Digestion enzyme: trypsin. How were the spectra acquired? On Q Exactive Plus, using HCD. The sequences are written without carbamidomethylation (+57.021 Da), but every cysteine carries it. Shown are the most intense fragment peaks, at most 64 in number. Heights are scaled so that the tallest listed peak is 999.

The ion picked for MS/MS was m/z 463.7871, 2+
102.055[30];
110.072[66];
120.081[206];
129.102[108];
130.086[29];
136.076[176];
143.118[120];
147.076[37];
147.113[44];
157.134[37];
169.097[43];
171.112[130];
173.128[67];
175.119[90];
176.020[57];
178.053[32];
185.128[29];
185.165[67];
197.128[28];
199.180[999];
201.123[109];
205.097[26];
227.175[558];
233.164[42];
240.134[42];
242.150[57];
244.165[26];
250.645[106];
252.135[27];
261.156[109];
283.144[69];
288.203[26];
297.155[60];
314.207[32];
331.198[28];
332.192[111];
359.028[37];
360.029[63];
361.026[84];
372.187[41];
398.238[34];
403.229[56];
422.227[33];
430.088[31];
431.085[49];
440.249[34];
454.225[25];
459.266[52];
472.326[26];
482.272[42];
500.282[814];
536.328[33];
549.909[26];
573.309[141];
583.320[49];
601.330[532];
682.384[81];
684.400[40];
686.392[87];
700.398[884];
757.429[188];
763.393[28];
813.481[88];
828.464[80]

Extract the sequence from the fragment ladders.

Precursor m/z 463.7871 at 2+ works out to 925.560 Da neutral mass.

y series read C-terminus first; origin at water plus a proton (19.018):
y1 147.113: +128.095 = K
y? 261.156: +114.043 = perhaps N, or G + G
y? 332.192: +71.036 = A
y? 403.229: +71.037 = A
y? 500.282: +97.053 = P
y? 601.330: +101.048 = T
y? 700.398: +99.068 = V
y? 813.481: +113.083 = L/I
MH+ - last y ion: 113.09 = L/I

Reading, N- to C-terminus: LLVTPAA<gap 114.043>K (unresolved stretches are given as masses). Each L may be isoleucine.

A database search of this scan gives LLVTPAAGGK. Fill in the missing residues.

114.043: GG, 114.043 by calculation
Its calculated mass is 925.560 Da, and the precursor gives 925.560.

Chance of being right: 99%
Interpreted peaks: 147.113 (y1), 261.156 (y3), 332.192 (y4), 403.229 (y5), 500.282 (y6), 250.645 (y6++), 601.330 (y7), 700.398 (y8), 813.481 (y9), 227.175 (b2), 129.102 (y1-H2O), 130.086 (y1-NH3), 583.320 (y7-H2O), 682.384 (y8-H2O), 398.238 (y9-H2O++), 199.180 (a2), 169.097 (int(PA)), 173.128 (int(VT-CO)), 201.123 (int(VT)), 240.134 (int(PAA)), 297.155 (int(PAAG)), 314.207 (int(LVT))